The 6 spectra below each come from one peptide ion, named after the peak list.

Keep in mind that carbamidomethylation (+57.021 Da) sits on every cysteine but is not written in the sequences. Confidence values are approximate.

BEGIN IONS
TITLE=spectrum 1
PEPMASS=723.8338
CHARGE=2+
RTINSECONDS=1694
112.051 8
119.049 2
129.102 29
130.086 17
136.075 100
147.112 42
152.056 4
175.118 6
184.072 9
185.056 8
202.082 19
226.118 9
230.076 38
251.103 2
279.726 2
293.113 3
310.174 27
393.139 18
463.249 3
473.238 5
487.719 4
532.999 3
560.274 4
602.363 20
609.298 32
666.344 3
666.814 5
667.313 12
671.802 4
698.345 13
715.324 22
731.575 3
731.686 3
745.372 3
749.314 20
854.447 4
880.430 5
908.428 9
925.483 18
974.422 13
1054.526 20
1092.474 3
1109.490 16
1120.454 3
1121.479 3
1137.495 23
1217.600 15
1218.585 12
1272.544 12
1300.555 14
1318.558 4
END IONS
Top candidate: NDYEARPQYYK - 0.99
Molecular formula: C65H91N17O21
Precursor mass error: -3.1 ppm
Protein match: Protein diaphanous homolog 1 (DIAPH1, O60610)
Protein's organism: Homo sapiens
Annotation:
* 136.08 = immonium Y
* 147.11 = y1
* 230.08 = b2
* 609.30 = y9++
* 129.10 = y1-H2O
* 310.17 = y2
* 1137.50 = b9
* 715.32 = prec-NH3++
* 749.31 = b6
* 1054.53 = y8
* 202.08 = a2
* 393.14 = b3
* 925.48 = y7
* 130.09 = y1-NH3
* 1109.49 = a9
* 1217.60 = y9
* 1300.56 = b10
* 698.35 = y5
* 974.42 = b8
* 226.12 = PQ internal
* 666.81 = y10++
* 473.24 = y3
* 854.45 = y6
* 487.72 = b8++
* 1120.45 = b9-NH3
* 293.11 = YE internal
* 463.25 = y7++

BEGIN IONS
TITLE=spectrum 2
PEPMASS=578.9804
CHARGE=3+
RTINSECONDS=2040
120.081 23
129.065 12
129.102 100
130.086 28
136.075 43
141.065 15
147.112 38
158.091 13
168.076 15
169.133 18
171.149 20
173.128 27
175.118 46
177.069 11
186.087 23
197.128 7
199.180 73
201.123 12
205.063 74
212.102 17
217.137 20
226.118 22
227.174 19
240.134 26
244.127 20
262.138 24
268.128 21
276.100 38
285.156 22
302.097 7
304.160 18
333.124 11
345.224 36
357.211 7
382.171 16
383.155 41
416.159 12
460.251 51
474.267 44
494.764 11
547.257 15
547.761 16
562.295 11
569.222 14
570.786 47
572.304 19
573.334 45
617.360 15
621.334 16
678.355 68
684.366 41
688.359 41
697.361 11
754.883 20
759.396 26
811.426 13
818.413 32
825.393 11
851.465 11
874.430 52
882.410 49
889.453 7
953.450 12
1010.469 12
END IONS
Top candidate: ILDKLEDYQQKVDK - 0.90
Molecular formula: C77H127N19O26
Precursor mass error: -0.3 ppm
Protein match: Nuclear pore complex protein Nup160 (NUP160, Q12769)
Protein's organism: Homo sapiens
Annotation:
* 129.10 = y1-H2O
* 199.18 = a2
* 136.08 = immonium Y
* 688.36 = y11-H2O++
* 147.11 = y1
* 130.09 = y1-NH3
* 262.14 = y2
* 244.13 = y2-H2O
* 754.88 = y12++
* 227.17 = b2
* 617.36 = y5
* 811.43 = y13++
* 697.36 = y11++
* 357.21 = LDK internal

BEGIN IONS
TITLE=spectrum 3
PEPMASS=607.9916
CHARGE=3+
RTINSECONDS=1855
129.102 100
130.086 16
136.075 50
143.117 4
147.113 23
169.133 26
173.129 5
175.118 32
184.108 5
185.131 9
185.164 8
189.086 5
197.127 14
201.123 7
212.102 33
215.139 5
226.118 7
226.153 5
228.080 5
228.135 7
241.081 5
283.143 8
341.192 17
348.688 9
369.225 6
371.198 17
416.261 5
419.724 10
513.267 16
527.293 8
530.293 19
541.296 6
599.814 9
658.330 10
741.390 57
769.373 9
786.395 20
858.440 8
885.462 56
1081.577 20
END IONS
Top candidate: KISSNPNPVVQMSVGHK - 0.99
Molecular formula: C78H132N24O24S
Precursor mass error: -2.0 ppm
Protein match: Extended synaptotagmin-2 (ESYT2, A0FGR8)
Protein's organism: Homo sapiens
Annotation:
* 129.10 = y1-H2O
* 741.39 = b7
* 885.46 = y8
* 212.10 = NP internal
* 169.13 = PV-CO internal
* 147.11 = y1
* 1081.58 = y10
* 786.40 = y7
* 530.29 = b5
* 341.19 = y3
* 371.20 = b7++
* 513.27 = b5-NH3
* 130.09 = y1-NH3
* 197.13 = PV internal
* 658.33 = y6
* 419.72 = b8++
* 769.37 = y7-NH3
* 527.29 = y5
* 228.14 = VQ internal
* 201.12 = IS internal
* 541.30 = y10++
* 173.13 = IS-CO internal
* 184.11 = NP-CO internal

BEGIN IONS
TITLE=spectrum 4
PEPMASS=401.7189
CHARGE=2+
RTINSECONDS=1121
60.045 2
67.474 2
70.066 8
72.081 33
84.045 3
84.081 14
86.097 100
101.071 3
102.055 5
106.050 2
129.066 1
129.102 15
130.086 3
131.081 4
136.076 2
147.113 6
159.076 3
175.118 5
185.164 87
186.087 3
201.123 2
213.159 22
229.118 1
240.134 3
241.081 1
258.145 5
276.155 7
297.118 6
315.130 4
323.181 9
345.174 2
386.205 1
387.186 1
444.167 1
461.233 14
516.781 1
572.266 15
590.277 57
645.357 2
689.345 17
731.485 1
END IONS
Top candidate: LVEGQEK - 0.99
Molecular formula: C34H59N9O13
Precursor mass error: +0.0 ppm
Protein match: Perilipin-3 (PLIN3, O60664)
Protein's organism: Homo sapiens
Annotation:
* 86.10 = immonium L/I
* 185.16 = a2
* 590.28 = y5
* 72.08 = immonium V
* 213.16 = b2
* 689.35 = y6
* 572.27 = y5-H2O
* 129.10 = y1-H2O
* 84.08 = immonium K-NH3
* 461.23 = y4
* 276.16 = y2
* 297.12 = EGQ-H2O internal
* 147.11 = y1
* 258.15 = y2-H2O
* 102.06 = immonium E
* 315.13 = EGQ internal
* 84.05 = immonium E-H2O
* 101.07 = immonium Q
* 130.09 = y1-NH3
* 186.09 = GQ internal
* 345.17 = y6++
* 201.12 = VE-CO internal
* 229.12 = VE internal
* 387.19 = y3-NH3
* 386.21 = y3-H2O

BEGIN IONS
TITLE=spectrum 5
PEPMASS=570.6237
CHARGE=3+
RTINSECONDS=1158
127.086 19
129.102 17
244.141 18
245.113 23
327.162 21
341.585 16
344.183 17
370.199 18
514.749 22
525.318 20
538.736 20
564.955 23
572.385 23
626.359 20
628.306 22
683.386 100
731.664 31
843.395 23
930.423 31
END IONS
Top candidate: SRPLATGPSSQSHQEK - 0.90
Molecular formula: C70H116N24O26
Precursor mass error: +0.0 ppm
Protein match: BRCA1-A complex subunit RAP80 (UIMC1, Q96RL1)
Protein's organism: Homo sapiens
Annotation:
* 683.39 = b7
* 930.42 = y8
* 843.40 = y7
* 564.96 = prec-NH3+++
* 628.31 = y5
* 626.36 = b6
* 525.32 = b5
* 244.14 = b2
* 129.10 = y1-H2O

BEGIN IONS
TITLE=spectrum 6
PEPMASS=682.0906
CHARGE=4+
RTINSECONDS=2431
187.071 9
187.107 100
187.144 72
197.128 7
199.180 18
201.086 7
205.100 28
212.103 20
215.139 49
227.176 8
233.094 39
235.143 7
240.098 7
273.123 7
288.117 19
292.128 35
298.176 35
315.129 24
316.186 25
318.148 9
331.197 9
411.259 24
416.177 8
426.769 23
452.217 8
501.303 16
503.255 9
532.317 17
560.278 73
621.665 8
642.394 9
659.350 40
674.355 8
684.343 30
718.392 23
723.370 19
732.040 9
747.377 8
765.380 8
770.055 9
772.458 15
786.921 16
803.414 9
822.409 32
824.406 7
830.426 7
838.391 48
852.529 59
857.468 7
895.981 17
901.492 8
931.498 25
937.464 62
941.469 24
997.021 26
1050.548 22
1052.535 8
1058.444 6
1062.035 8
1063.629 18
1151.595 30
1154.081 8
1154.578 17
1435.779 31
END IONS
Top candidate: SVMTGEQMAAFHPSSTPNPLERPIK - 0.90
Molecular formula: C118H189N33O37S2
Precursor mass error: -1.1 ppm
Protein match: Rho GTPase-activating protein 25 (ARHGAP25, P42331)
Protein's organism: Homo sapiens
Annotation:
* 187.11 = b2
* 852.53 = y7
* 1435.78 = y13
* 997.02 = y18++
* 931.50 = y17++
* 315.13 = GEQ internal
* 718.39 = y13++
* 426.77 = y7++
* 288.12 = TGE internal
* 1063.63 = y9
* 1154.58 = y21++ isotope
* 895.98 = y16++
* 532.32 = y9++
* 786.92 = y14++
* 642.39 = y5
* 803.41 = y22+++
* 318.15 = b3
* 1154.08 = y21++
* 416.18 = TGEQ internal
* 1052.54 = y19-NH3++

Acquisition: Species: Homo sapiens. Recorded for this sample: strain: M9-ENL1; material: cell lysate; extract: neutravidin pull-down with biotinylated micheliolide probe. Proteins were digested with trypsin. Spectra were acquired by HCD fragmentation; the instrument was Q Exactive Plus.